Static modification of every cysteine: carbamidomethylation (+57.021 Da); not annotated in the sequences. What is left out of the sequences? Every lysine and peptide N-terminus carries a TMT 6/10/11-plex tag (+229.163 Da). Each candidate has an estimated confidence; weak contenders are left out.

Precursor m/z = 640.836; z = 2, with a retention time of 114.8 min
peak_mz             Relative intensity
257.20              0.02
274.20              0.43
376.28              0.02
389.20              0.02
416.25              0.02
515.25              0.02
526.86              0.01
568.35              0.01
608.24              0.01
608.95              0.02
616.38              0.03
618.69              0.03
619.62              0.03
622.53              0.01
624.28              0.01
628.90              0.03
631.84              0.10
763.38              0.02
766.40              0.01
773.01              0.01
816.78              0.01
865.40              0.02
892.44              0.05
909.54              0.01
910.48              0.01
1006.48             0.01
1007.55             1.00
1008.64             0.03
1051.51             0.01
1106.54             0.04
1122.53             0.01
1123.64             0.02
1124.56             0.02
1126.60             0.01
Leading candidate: GEVTFEDVR
How sure: very high, 99%
Not ruled out: none
Elemental formula: C53[13C]4H90N13[15N]O19
Monoisotopic mass: 1279.6611 Da
Share of listed intensity explained: 83%
Taxon: Rattus norvegicus
Measured neutral mass: 1279.657 Da
Stretches of unproven order: G1-E2
Fragment assignments: y2 = 274.20 | y3 = 389.20 | y7 = 865.40 | b3 = 515.25 | b4 = 616.38 | b5 = 763.38 | b6 = 892.44 | b7 = 1007.55 | b8 = 1106.54 | parent-H2O^2 = 631.84 | b7 13C = 1008.64

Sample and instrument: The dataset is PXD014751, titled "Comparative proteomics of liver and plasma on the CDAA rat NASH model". The sample comes from Rattus norvegicus. Sample details: strain: Han Wistar (RjHan:WI); time: 12 weeks on diet; diet: CDAA and CSAA animals mixed in one TMT plex. Protein cleavage by trypsin. Run on Orbitrap Fusion Lumos, fragmented with CID. Fragments were measured at unit resolution, so match them within 0.5 m/z.